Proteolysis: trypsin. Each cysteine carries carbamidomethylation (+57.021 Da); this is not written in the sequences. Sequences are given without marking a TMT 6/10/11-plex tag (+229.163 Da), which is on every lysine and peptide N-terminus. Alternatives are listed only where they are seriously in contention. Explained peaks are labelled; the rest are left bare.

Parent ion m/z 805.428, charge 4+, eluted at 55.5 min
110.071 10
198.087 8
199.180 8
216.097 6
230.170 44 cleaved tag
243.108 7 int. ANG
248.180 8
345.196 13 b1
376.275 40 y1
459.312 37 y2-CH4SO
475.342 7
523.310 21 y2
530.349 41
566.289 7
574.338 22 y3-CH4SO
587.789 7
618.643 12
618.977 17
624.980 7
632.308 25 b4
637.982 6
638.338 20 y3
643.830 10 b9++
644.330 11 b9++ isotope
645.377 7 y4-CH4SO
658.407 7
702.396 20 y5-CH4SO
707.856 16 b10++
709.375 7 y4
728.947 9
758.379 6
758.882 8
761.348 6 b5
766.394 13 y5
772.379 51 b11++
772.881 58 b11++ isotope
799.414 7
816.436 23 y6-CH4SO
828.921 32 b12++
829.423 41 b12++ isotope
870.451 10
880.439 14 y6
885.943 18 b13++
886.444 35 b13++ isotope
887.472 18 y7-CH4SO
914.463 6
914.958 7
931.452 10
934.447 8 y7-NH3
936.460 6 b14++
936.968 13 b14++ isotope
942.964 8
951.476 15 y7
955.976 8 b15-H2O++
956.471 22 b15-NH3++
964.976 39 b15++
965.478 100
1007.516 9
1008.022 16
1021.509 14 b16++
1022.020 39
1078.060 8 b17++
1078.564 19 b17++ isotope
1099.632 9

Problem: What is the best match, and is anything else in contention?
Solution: DATDEQRQIQEINTGILIANGADM(ox)K
Chance of being right: 90%

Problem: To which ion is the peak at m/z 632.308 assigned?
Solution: m/z 632.308 represents b4, namely the first 4 residues (DATD), charge 1+.